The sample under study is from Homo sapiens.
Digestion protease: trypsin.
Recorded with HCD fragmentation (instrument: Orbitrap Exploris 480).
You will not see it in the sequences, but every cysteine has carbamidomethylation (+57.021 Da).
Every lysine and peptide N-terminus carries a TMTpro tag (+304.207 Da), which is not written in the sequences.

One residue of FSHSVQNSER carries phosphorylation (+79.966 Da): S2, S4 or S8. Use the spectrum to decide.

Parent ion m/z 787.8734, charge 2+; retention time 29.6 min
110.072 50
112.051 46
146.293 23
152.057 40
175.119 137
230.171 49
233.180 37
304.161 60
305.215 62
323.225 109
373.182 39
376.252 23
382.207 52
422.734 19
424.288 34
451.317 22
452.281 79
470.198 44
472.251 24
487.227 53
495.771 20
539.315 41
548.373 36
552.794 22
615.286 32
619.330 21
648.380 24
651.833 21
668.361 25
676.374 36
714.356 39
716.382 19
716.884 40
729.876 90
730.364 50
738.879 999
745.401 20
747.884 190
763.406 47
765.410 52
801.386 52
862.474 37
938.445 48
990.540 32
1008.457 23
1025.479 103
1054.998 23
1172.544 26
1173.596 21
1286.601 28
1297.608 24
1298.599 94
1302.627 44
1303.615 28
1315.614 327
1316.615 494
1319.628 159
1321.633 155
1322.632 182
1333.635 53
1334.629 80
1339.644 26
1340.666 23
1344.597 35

Compatible with b4 at 763.406, b5 at 862.474 and b6 at 990.540: S8. Not compatible: S4. b2 at 539.315, b4 at 763.406 and b5 at 862.474: consistent with S8, not with S2. The modification is assigned to S8: FSHSVQNS[Phospho]ER.

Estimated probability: 90%
Peak assignments:
738.879 → prec-H3PO4++
175.119 → y1
1025.479 → y9-H3PO4
452.281 → b1
305.215 → tag ion
304.161 → y2
487.227 → y4-H3PO4
801.386 → y7-H3PO4
110.072 → immonium H
938.445 → y8-H3PO4
763.406 → b4
539.315 → b2
714.356 → y6-H3PO4
373.182 → y3-H3PO4
862.474 → b5
676.374 → b3
424.288 → a1
990.540 → b6
615.286 → y5-H3PO4
648.380 → a3
552.794 → b7++
1173.596 → b8-H3PO4
745.401 → b4-H2O
495.771 → b6++
422.734 → b5-H2O++